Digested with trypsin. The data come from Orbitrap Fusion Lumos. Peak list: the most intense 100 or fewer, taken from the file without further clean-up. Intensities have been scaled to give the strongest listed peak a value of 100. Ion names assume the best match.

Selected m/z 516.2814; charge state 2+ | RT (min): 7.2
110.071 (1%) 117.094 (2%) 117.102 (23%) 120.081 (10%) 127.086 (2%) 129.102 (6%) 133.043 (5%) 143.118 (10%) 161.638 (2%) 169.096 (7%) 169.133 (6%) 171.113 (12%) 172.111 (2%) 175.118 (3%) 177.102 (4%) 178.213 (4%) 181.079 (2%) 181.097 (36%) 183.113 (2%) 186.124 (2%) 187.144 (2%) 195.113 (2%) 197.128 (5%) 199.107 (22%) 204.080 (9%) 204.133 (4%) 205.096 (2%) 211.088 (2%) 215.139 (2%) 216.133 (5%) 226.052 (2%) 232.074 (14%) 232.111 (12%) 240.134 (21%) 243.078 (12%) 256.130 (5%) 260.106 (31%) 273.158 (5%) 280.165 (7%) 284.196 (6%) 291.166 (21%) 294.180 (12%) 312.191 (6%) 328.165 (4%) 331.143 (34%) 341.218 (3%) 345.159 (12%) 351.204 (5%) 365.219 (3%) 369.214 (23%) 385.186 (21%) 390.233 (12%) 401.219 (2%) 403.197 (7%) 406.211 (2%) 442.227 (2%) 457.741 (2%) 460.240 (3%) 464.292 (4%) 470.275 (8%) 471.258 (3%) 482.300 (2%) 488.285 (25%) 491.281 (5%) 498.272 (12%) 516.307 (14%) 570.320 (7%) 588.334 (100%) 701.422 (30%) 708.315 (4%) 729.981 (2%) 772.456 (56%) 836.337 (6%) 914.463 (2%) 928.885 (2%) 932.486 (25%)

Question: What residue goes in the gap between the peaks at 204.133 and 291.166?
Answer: The gap equals 87.033 and corresponds to serine (S), which has a residue mass of 87.032.

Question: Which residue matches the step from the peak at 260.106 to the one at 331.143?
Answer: Difference 71.037, in line with alanine (A) (residue mass 71.037).

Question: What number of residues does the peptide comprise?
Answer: It has 10 residues.

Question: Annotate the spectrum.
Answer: 204.133 y2; 291.166 y3; 390.233 y4; 491.281 y5; 588.334 y6; 701.422 y7; 772.456 y8; 932.486 y9; 260.106 b2; 331.143 b3; 129.102 y1-H2O; 186.124 y2-H2O; 273.158 y3-H2O; 570.320 y6-H2O; 457.741 y9-H2O++; 232.111 a2; 171.113 int PT-CO; 181.097 int PT-H2O; 199.107 int PT; 204.080 int C(+57.02)A-CO; 232.074 int C(+57.02)A; 294.180 int LPT-H2O; 312.191 int LPT; 345.159 int C(+57.02)AL; 442.227 int PTVSG; 133.043 imm(C(cam))

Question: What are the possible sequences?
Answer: VC(+57.02)ALPTVSGK, confident

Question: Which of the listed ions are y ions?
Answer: y2, y3, y4, y5, y6, y7, y8 and y9.

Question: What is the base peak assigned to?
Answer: Ion y6 is the peak at m/z 588.334: the last 6 residues (PTVSGK), charge 1+.

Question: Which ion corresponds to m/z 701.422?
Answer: Peak at m/z 701.422, assigned y7: the last 7 residues (LPTVSGK), charge 1+.

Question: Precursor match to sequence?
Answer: By calculation the m/z is 516.2813, which means an error of +0.1 ppm.